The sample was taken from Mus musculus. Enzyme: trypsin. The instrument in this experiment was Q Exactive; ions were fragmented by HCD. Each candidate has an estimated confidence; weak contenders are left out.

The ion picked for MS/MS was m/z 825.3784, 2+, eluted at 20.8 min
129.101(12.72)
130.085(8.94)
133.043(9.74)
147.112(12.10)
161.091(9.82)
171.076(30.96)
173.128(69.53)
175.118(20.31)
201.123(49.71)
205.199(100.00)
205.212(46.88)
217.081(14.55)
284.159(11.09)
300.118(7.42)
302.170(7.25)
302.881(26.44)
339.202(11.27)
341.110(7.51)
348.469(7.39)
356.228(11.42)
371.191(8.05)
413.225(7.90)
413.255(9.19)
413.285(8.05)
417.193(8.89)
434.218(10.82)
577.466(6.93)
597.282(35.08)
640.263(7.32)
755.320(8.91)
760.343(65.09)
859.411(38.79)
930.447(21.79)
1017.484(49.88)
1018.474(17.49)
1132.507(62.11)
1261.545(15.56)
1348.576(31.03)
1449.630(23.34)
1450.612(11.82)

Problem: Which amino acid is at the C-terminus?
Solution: It is arginine (R).

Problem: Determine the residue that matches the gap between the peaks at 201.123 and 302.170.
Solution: The residue mass of threonine (T) is 101.048, which matches the gap of 101.047.

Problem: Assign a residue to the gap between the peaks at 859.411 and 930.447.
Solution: Peak-to-peak difference 71.036; matches alanine (A), residue mass 71.037.

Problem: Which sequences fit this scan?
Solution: SLTSEDSAVYYC(cam)VR
Conf.: 0.99

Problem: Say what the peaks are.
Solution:
m/z 133.043: imm. C(cam)
m/z 173.128: a2
m/z 175.118: y1
m/z 201.123: b2
m/z 217.081: internal SE
m/z 284.159: b3-H2O
m/z 302.170: b3
m/z 371.191: b4-H2O
m/z 417.193: y3-NH3
m/z 434.218: y3
m/z 597.282: y4
m/z 760.343: y5
m/z 859.411: y6
m/z 930.447: y7
m/z 1017.484: y8
m/z 1132.507: y9
m/z 1261.545: y10
m/z 1348.576: y11
m/z 1449.630: y12

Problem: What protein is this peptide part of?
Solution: Anti-H5N1 hemagglutinin monoclonal anitbody H5M9 heavy chain (U5LP42), residues 104 to 117.

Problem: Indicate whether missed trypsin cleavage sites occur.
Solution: It has none.